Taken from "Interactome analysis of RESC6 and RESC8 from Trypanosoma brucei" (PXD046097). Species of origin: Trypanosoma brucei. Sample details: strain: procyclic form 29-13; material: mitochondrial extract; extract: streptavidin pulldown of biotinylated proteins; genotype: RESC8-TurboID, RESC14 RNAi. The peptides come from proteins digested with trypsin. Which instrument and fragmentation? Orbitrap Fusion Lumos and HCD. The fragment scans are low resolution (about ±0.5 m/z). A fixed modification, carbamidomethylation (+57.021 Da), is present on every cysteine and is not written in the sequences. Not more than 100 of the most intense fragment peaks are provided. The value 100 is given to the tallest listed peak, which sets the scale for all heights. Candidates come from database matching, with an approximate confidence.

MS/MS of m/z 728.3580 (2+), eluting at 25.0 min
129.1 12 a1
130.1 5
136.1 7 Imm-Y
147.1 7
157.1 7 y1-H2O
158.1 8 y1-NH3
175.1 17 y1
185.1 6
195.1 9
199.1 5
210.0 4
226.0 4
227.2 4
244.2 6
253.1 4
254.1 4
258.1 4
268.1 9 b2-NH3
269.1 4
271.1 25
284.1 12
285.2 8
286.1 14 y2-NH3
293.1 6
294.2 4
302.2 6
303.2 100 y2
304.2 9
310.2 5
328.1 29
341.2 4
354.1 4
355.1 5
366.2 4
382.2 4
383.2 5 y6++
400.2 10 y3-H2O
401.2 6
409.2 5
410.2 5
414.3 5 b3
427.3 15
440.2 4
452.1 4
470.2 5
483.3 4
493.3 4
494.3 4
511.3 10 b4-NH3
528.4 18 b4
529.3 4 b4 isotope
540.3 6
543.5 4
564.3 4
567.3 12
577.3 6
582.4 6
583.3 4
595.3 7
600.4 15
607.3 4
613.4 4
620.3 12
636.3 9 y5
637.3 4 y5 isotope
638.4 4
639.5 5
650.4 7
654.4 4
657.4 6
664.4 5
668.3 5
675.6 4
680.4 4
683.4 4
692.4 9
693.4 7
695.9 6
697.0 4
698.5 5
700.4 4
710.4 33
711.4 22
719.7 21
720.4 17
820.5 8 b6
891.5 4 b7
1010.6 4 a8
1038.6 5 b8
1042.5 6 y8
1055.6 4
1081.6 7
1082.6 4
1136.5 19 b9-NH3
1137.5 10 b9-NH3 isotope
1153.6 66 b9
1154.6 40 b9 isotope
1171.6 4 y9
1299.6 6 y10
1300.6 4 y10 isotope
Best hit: RKENYEAFDQR (very strong)
PTMs: none; Calculated monoisotopic mass: 1454.6902 Da; Mass error: +7.7 ppm; Share of listed intensity explained: 44%; Backbone bonds with an ion: 10 of 10; Precursor neutral mass: 1454.701 Da; Order taken from the database: none